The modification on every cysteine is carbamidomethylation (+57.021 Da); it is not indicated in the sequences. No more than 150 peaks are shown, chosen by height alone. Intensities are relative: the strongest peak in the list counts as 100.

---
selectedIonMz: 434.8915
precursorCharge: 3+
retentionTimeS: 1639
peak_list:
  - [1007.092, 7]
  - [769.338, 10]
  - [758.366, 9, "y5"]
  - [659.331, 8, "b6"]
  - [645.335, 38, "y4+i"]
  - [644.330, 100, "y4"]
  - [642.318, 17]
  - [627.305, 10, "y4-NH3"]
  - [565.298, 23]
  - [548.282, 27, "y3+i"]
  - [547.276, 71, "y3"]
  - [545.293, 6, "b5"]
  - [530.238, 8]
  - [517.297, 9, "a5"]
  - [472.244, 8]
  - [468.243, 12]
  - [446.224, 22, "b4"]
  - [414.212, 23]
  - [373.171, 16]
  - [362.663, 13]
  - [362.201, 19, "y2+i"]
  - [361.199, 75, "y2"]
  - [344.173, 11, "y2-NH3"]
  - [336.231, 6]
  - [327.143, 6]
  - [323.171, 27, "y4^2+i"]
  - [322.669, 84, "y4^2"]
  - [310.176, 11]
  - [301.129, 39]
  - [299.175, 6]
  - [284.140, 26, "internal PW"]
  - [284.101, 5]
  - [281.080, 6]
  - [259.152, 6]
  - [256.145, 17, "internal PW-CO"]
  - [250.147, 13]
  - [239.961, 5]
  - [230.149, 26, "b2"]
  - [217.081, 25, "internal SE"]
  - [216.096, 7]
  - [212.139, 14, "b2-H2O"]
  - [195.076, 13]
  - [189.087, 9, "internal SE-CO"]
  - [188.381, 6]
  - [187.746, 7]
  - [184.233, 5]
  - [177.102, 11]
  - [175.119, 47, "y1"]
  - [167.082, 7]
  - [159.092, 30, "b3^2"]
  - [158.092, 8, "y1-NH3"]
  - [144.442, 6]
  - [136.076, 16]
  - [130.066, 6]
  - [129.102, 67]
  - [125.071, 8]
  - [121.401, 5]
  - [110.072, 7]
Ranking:
- TKSEVNPWWR, probability 0.98
Chemical formula: C60H87N17O16
Precursor error: +0.8 ppm
Bond coverage: 8 of 9
Species: Salmo salar
Neutral mass: 1301.653 Da

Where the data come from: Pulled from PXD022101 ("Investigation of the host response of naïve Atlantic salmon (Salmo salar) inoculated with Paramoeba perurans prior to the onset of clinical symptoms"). The specimen is from Salmo salar. Sample details: material: blood serum. Proteolytic enzyme: trypsin. Note that the data were acquired on Q Exactive with HCD fragmentation.